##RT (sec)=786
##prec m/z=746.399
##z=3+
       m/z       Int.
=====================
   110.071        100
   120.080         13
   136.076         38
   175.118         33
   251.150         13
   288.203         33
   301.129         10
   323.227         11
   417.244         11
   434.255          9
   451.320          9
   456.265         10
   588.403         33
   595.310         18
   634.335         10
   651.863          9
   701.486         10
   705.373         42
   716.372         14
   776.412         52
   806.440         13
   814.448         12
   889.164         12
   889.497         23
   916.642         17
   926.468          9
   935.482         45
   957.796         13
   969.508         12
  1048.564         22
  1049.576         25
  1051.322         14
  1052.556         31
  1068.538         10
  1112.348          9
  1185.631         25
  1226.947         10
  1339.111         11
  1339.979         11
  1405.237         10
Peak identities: {"175.12": "y1 +R", "288.20": "y2 +L", "417.24": "y3 +E", "806.44": "y6 +LFE", "935.48": "y7 +Q(+0.98)", "1048.56": "y8 +L", "1185.63": "y9 +H", "434.26": "b1 +(+304.21)-E", "634.34": "b3 +AE", "705.37": "b4 +A", "776.41": "b5 +A", "889.50": "b6 +I", "1052.56": "b7 +Y", "595.31": "b8++ +H", "716.37": "b10++ +LQ(+0.98)", "251.15": "int. HL", "301.13": "int. YH", "110.07": "imm H", "120.08": "imm F", "136.08": "imm Y", "1049.58": "y8 M+1"}
Interpretation: (+304.21)-EAEAAIYHLQ(+0.98)LFEELR
How sure: confident
Other contenders: none close
PTMs: a TMTpro tag on the N-terminus and deamidation on Q10 | Molecular formula: C96[13C]7H158N22[15N]2O31 | Explained intensity: 71% | Cleavages seen: 12 of 15 | Protein match: Pyruvate kinase PKM (PKM, P14618) | Location: 384-399 | Neutral mass: 2236.175 Da

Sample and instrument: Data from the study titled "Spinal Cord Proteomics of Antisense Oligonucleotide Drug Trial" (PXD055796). Species: Homo sapiens. Sample details: run type: fraction series; material: spinal cord tissue; extract: high-pH reversed-phase peptide fraction; fraction: 60. Protein cleavage by trypsin. Instrument and fragmentation method: Orbitrap Astral, HCD.